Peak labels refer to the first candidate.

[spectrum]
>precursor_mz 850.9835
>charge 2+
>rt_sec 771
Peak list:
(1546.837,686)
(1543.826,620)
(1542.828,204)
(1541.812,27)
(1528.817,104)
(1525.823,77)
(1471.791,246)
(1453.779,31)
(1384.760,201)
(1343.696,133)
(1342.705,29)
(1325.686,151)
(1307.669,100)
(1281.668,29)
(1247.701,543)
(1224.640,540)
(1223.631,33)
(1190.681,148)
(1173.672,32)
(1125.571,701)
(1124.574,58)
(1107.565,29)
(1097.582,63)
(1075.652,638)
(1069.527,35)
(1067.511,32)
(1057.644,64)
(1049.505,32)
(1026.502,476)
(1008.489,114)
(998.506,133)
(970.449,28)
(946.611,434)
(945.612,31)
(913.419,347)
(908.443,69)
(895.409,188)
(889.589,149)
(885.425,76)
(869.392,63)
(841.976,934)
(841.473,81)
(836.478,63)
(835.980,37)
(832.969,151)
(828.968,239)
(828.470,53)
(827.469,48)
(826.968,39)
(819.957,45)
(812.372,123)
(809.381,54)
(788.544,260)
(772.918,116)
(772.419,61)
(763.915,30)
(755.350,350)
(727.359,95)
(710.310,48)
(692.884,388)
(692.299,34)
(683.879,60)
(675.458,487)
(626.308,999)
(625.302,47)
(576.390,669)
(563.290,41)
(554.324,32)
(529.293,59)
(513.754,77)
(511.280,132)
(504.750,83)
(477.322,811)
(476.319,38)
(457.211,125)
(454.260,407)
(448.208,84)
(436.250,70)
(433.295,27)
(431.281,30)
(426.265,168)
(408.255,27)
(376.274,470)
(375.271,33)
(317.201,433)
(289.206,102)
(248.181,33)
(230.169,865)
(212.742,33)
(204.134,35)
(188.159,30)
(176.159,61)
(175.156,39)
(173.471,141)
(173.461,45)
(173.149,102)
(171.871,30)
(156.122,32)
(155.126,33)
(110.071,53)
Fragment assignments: 626.31: b4, 841.98: precursor-H2O^2+, 230.17: whole tag, 477.32: y2, 1125.57: b9, 576.39: y3, 1075.65: y8, 1247.70: y10, 1224.64: b10, 675.46: y4, 1026.50: b8, 376.27: y1, 946.61: y7, 317.20: b1, 454.26: b2, 692.88: y11^2+, 755.35: b5, 913.42: b7, 788.54: y5, 1384.76: y11, 895.41: b7-H2O, 426.27: a2, 1325.69: b11, 889.59: y6, 1190.68: y9, 998.51: a8, 511.28: b3, 457.21: b7^2+, 812.37: b6, 1008.49: b8-H2O, 289.21: a1, 1307.67: b11-H2O, 727.36: a5, 448.21: b7-H2O^2+, 504.75: b8-H2O^2+, 513.75: b8^2+, 885.43: a7, 436.25: b2-H2O, 1057.64: y8-H2O, 1097.58: a9, 683.88: y11-H2O^2+, 110.07: imm(H), 563.29: b9^2+, 1107.57: b9-H2O
Best hit: [+229.1629]-SHGDEGTIVVTK[+229.1629] (0.99)
Mods: a TMT 6/10/11-plex tag on the N-terminus and a TMT 6/10/11-plex tag on K12
Formula: C68[13C]8H127N17[15N]2O24
Precursor error: +0.8 ppm
Matched intensity: 74%
Residues the ladder does not order: none

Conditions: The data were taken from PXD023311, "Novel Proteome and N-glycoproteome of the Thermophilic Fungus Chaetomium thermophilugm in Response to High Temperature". The sample material stems from Thermochaetoides thermophila. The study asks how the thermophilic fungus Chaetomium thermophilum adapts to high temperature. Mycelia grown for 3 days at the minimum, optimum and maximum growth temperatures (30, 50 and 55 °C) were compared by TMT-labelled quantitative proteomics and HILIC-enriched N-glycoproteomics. Recorded for this sample: strain: CGMCC 3.17990; material: mycelium; medium: CCM medium; time: 3 days growth; temperature: 30, 50 and 55 °C mixed in one TMT set; fraction: 11. The peptides result from digestion with trypsin. Spectra were acquired by HCD fragmentation; the instrument was Q Exactive Plus.